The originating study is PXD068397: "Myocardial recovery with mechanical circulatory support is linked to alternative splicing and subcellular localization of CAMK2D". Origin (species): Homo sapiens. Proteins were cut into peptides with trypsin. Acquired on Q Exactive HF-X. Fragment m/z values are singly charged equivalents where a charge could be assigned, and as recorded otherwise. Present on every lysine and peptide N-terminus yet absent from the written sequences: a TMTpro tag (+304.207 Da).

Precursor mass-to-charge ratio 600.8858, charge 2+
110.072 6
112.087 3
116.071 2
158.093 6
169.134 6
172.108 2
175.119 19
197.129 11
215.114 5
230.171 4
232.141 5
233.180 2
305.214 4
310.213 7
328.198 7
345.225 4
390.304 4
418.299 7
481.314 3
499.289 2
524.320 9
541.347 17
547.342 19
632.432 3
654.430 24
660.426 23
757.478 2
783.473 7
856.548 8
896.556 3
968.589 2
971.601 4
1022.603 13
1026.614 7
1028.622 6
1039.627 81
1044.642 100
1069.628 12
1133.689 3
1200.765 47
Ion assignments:
m/z 1200.765: prec
m/z 654.430: y6
m/z 660.426: b3
m/z 175.119: y1
m/z 547.342: b2
m/z 541.347: y5
m/z 524.320: y5-NH3
m/z 856.548: b5
m/z 310.213: int. IPV
m/z 783.473: y7
m/z 328.198: y3-NH3
m/z 418.299: b1
m/z 158.093: y1-NH3
m/z 232.141: y2
m/z 215.114: y2-NH3
m/z 390.304: a1
m/z 305.214: tag ion
m/z 345.225: y3
m/z 112.087: Imm-R-NH3
m/z 632.432: a3
m/z 757.478: b4
Candidate sequences:
  IEIPVIGR (99%)
Elemental formula: C49[13C]7H98N12[15N]2O14
Calculated monoisotopic mass: 1199.7562 Da
Explained intensity: 46%
Backbone bonds with an ion: 7 of 7
Protein match: Titin (TTN, Q8WZ42)
Protein positions: 25258-25265
Organism: Homo sapiens
Neutral mass: 1199.757 Da